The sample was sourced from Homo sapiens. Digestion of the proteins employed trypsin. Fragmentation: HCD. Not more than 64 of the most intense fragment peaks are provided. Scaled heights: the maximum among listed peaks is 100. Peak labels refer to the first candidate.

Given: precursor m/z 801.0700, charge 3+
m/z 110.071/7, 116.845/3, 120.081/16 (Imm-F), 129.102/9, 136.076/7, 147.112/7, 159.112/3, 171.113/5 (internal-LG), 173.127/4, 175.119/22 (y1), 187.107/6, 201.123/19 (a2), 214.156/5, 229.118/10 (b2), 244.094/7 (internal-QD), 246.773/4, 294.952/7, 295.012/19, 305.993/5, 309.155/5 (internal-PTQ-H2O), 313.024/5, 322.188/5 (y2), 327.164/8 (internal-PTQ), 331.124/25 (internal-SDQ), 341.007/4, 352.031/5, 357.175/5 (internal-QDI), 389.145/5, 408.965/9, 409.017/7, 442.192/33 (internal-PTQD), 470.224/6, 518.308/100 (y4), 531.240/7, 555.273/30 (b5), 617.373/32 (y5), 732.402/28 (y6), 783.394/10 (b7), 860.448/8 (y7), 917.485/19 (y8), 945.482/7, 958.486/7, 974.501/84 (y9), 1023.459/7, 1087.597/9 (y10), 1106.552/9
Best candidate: VEPTQDISISDQLGGQDVPVFR via the M+1 peak (confidence 0.85) / VEPTQDISISDQ(deam)LGGQDVPVFR (confidence 0.05)
Either deamidation, or the instrument picked a heavier isotope.
Formula: C104H166N28O37
Explained intensity: 74%
Bond coverage: 12 of 21
Protein match: Major facilitator superfamily domain-containing protein 12 (MFSD12, Q6NUT3)
Residues: 197-218
Protein's organism: Homo sapiens
Observed mass: 2400.188 Da (M+1 peak)